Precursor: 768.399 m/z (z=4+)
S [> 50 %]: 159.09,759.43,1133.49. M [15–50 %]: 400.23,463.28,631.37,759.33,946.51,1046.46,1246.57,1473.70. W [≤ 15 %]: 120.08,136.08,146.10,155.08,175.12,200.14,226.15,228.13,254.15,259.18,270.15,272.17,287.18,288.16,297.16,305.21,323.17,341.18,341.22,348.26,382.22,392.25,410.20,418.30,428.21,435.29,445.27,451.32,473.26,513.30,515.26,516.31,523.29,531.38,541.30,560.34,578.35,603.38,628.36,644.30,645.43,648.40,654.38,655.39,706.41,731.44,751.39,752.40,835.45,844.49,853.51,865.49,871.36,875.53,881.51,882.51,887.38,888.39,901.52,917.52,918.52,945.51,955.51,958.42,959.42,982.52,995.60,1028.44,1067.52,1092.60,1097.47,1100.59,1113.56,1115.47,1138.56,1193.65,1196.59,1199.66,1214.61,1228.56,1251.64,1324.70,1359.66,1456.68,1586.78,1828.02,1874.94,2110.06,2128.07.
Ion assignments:
* 175.12 = y1
* 272.17 = y2
* 400.23 = y3
* 515.26 = y4
* 644.30 = y5
* 759.33 = y6
* 887.38 = y7
* 958.42 = y8
* 392.25 = b1
* 463.28 = b2
* 560.34 = b3
* 631.37 = b4
* 759.43 = b5
* 945.51 = b6
* 382.22 = y3-18
* 1115.47 = y10-17
* 445.27 = b2-18
* 435.29 = a2
* 603.38 = a4
* 731.44 = a5
* 917.52 = a6
* 155.08 = PG internal
* 200.14 = IN-28 internal
* 228.13 = IN internal
* 270.15 = SSL-18 internal
* 288.16 = SSL internal
* 297.16 = PAQ internal
* 341.18 = PGVS internal
* 341.22 = LIN internal
* 428.21 = PGVSS internal
* 541.30 = PGVSSL internal
* 159.09 = imm(W)
* 305.21 = tag ion
Hits:
* [TMTpro]-SAPAQWPGVSSLINLLSSAQDEDQPR	99%
Modified residues: a TMTpro tag on the N-terminus; Chemical formula: C127[13C]7H213N35[15N]2O45; Matched intensity: 49%; Cleavages seen: 14 of 25; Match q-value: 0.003; Source protein: Dmx-like 2 (Dmxl2, F1M3W5); Position in protein: 2312-2337; Taxon: Rattus norvegicus; Cleavage: one end was not made by the enzyme; Stretches of unproven order: P7-S18

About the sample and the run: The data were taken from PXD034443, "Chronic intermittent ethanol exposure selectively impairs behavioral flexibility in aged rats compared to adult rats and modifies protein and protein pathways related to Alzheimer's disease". The sample originates from Rattus norvegicus. Peptides were generated by digestion with trypsin. Instrument of acquisition: Q Exactive HF.